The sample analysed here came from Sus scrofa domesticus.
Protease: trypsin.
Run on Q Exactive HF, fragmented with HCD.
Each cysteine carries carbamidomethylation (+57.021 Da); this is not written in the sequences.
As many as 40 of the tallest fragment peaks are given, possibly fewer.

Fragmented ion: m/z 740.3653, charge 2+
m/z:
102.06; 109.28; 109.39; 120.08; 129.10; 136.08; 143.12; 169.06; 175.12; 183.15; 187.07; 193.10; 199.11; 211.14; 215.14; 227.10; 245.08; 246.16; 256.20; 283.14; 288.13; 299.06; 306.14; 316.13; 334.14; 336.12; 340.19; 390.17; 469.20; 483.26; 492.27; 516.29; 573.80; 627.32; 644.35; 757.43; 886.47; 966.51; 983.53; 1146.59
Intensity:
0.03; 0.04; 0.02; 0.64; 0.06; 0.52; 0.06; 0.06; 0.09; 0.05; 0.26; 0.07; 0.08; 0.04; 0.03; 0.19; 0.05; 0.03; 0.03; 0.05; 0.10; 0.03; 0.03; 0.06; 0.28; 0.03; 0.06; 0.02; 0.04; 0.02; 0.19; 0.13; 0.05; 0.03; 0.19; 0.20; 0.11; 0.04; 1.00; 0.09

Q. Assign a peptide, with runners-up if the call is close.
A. EGFYPEIQGNVAR (confidence 0.99)

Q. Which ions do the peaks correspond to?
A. 102.06 a(1) | 120.08 Imm-F | 136.08 Imm-Y | 169.06 b(2)-18 | 175.12 y(1) | 187.07 b(2) | 199.11 int. PE-28 | 227.10 int. PE | 246.16 y(2) | 306.14 a(3) | 316.13 b(3)-18 | 334.14 b(3) | 340.19 int. PEI | 390.17 int. YPE | 483.26 y(9)-18(2+) | 492.27 y(9)(2+) | 516.29 y(5) | 573.80 y(10)(2+) | 627.32 y(6)-17 | 644.35 y(6) | 757.43 y(7) | 886.47 y(8) | 983.53 y(9) | 1146.59 y(10)